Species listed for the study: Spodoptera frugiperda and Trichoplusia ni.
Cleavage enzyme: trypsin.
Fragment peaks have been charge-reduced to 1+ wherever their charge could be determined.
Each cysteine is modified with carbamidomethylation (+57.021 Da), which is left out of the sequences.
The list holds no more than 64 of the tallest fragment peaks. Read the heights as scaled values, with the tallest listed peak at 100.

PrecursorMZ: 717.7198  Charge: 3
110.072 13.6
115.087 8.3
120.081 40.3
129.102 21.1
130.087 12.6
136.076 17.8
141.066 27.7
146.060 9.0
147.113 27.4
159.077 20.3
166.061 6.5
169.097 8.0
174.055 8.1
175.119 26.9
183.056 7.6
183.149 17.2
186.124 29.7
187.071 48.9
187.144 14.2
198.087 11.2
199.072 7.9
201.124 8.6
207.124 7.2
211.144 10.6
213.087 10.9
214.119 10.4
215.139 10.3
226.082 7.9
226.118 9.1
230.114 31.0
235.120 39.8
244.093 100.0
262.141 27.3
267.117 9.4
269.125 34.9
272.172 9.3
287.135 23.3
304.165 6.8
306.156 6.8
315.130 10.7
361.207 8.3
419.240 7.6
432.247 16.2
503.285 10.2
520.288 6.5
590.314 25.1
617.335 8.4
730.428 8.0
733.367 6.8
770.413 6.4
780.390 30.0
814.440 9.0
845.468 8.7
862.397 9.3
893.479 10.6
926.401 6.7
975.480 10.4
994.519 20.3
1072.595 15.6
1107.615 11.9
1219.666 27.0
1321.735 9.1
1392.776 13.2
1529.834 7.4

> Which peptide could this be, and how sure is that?
ADGAPLPHATLLTLW[+3.9949]SAAVDK - probable

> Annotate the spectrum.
{"Imm-H": 110.072, "y1-H2O": 129.102, "y1-NH3": 130.087, "y1": 147.113, "a2": 159.077, "internal AP": 169.097, "internal PL-CO": 183.149, "b2": 187.071, "internal TL-CO": 187.144, "internal PH-CO": 207.124, "internal PL": 211.144, "internal TL": 215.139, "b3-H2O": 226.082, "internal GAP": 226.118, "internal SAA": 230.114, "internal PH": 235.120, "b3": 244.093, "y2": 262.141, "a4": 287.135, "internal LW[+3.9949]": 304.165, "internal PHA": 306.156, "b4": 315.130, "y3": 361.207, "internal LPHA": 419.240, "y4": 432.247, "y5": 503.285, "internal PHATL": 520.288, "y6": 590.314, "y7": 780.390, "y8": 893.479, "y9": 994.519, "y10": 1107.615, "y12": 1321.735, "y13": 1392.776, "y14": 1529.834}

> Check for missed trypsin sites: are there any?
None present.

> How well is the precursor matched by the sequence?
Calculated m/z: 717.7197; error: +0.2 ppm.